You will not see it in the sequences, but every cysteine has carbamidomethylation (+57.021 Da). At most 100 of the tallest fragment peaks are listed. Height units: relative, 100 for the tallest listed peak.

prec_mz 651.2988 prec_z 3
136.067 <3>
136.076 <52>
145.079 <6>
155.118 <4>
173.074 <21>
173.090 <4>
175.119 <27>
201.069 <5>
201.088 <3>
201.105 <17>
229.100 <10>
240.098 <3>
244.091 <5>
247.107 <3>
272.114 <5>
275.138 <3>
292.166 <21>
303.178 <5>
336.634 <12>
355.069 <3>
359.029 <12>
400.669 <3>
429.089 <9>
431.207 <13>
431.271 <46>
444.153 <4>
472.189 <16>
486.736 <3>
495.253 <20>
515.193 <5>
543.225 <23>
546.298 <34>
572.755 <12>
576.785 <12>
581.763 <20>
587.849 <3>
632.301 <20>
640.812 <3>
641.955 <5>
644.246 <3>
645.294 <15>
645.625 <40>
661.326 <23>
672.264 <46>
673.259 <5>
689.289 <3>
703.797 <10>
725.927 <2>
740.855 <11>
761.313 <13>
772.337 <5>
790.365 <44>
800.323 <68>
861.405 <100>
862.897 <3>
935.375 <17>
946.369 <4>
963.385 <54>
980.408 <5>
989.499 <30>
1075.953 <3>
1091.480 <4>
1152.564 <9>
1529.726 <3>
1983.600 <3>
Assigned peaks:
  175.119 y1 +R
  303.178 y2 +Q
  431.271 y3 +K
  546.298 y4 +D
  661.326 y5 +D
  790.365 y6 +E
  861.405 y7 +A
  431.207 y7^2+
  989.499 y8 +K
  495.253 y8^2+
  1152.564 y9 +Y
  576.785 y9^2+
  640.812 y10^2+ +Q
  740.855 y12^2+ +AE
  247.107 b2 +M[Oxidation]V
  472.189 b4 +NE[Dehydrated]
  543.225 b5 +A
  672.264 b6 +E
  800.323 b7 +Q
  963.385 b8 +Y
  1091.480 b9 +K
  581.763 b10^2+ +A
  703.797 b12^2+ +ED
  761.313 b13^2+ +D
  486.736 y8-NH3^2+
  632.301 y10-NH3^2+
  229.100 b2-H2O
  572.755 b10-H2O^2+
  645.294 parent-H2O^3+
  645.625 parent-NH3^3+
  173.090 internal AE-CO
  201.088 internal AE
  292.166 internal YK
  136.076 immonium Y
Sequence: M[Oxidation]VNE[Dehydrated]AEQYKAEDDKQR 0.85; anything else 0.15
Mass error: +0.2 ppm
Matched intensity: 82%
Bond coverage: 13 of 15
Source protein: Heat shock cognate protein 70 (TRIADDRAFT_38294, B3S8M5)
Residues: 518-533
Precursor neutral mass: 1950.875 Da

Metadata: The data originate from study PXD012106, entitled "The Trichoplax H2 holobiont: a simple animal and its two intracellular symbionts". Species of origin: Trichoplax sp. H2. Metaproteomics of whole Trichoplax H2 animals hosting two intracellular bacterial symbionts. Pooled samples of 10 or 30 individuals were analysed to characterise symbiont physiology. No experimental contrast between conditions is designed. Conditions of this sample: material: whole animals. Peptides were produced with trypsin as the protease. Peptides were fragmented with HCD and the spectra were recorded on Q Exactive.